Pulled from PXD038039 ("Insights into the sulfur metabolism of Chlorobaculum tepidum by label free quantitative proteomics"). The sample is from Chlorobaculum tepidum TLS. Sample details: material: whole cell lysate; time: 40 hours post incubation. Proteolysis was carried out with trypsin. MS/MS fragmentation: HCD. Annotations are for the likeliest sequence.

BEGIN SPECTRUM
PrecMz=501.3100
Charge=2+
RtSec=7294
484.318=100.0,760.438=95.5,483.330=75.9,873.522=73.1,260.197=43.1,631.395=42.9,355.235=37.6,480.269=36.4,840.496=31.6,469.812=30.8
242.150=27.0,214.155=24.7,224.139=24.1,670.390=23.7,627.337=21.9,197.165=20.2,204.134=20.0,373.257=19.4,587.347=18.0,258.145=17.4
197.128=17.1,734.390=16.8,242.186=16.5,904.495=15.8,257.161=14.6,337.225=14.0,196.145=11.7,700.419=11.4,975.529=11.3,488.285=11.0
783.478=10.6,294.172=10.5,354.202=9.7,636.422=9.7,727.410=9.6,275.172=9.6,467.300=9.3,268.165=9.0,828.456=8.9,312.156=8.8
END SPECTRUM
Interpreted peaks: y5 at 631.395; y6 +E at 760.438; y7 +L at 873.522; b2 +KL at 242.186; y2-NH3 at 257.161; y4-NH3 at 467.300; b3-NH3 at 354.202
Likeliest peptide: KLEFPLVR
Conf.: very high
Other possibilities: none
PTMs: none; Monoisotopic mass: 1000.6070 Da; Error: -1.5 ppm; Matched intensity: 26%; Bond coverage: 3 of 7; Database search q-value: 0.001; Taxon: Chlorobaculum tepidum; Residues whose order the peaks leave open: F4-R8